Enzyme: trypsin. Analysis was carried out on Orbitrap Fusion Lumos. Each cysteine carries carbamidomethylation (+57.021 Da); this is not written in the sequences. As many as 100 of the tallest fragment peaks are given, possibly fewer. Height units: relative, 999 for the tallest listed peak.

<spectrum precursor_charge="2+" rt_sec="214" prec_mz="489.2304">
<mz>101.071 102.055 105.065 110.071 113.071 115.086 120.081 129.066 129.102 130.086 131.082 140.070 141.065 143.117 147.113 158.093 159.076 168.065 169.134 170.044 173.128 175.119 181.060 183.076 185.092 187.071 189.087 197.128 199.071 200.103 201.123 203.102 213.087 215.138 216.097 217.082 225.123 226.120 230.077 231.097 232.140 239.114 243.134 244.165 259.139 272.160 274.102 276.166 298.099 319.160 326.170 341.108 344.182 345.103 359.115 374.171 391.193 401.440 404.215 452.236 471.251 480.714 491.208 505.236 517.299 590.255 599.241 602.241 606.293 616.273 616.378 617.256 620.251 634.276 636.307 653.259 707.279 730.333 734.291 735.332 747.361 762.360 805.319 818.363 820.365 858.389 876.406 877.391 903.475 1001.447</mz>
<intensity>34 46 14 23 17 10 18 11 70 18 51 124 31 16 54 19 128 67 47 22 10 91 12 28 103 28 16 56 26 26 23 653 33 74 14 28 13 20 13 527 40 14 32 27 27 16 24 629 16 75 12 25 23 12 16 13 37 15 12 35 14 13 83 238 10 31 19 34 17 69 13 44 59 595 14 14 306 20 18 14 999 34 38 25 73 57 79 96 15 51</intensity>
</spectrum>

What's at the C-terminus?
That is arginine (R).

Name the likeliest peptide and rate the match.
TEIENDTR
Confidence: firm
Alternatives: nothing close

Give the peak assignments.
102.055 (imm. E), 158.093 (y1-NH3), 175.119 (y1), 189.087 (int(DT-CO)), 199.071 (int(DT-H2O)), 203.102 (a2), 213.087 (b2-H2O), 215.138 (int(EI-CO)), 217.082 (int(DT)), 225.123 (int(EI-H2O)), 230.077 (int(ND)), 231.097 (b2), 243.134 (int(EI)), 259.139 (y2-NH3), 276.166 (y2), 326.170 (b3-H2O), 344.182 (b3), 391.193 (y3), 480.714 (prec-NH3(2+)), 505.236 (y4), 616.273 (y5-H2O), 617.256 (y5-NH3), 634.276 (y5), 730.333 (y6-NH3), 747.361 (y6), 858.389 (y7-H2O), 876.406 (y7)

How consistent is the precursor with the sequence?
The m/z should be 489.2304 in theory, so the error is +0.1 ppm.